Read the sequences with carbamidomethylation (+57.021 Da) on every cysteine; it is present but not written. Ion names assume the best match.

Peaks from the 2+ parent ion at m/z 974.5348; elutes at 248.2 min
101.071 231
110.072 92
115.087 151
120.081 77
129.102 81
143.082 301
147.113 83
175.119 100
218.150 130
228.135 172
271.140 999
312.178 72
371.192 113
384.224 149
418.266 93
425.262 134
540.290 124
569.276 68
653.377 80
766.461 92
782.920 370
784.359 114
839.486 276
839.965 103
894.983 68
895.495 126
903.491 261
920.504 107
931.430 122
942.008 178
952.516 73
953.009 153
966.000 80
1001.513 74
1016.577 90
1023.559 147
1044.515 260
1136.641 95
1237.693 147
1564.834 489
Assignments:
  175.119 y1 +R
  312.178 y2 +H
  425.262 y3 +L
  540.290 y4 +D
  653.377 y5 +L
  766.461 y6 +L
  895.495 y7 +E
  1023.559 y8 +Q
  1136.641 y9 +L
  1237.693 y10 +T
  1564.834 y13 +PTE
  782.920 y13^2
  903.491 y15^2 +QL
  143.082 b1 +[+43.0058]-V
  271.140 b2 +Q
  384.224 b3 +L
  894.983 y15-NH3^2
  115.087 a1
  371.192 int(LQE)
  101.071 imm Q
  110.072 imm H
Best hit: [+43.0058]-VQLPTETLQELLDLHR, probability 99%
Elemental formula: C85H142N24O28
Observed mass: 1947.055 Da

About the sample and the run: The sample originates from Homo sapiens. Experimental condition: material: cell line; strain: KURAMOCHI. Digest: trypsin. Fragmented by HCD.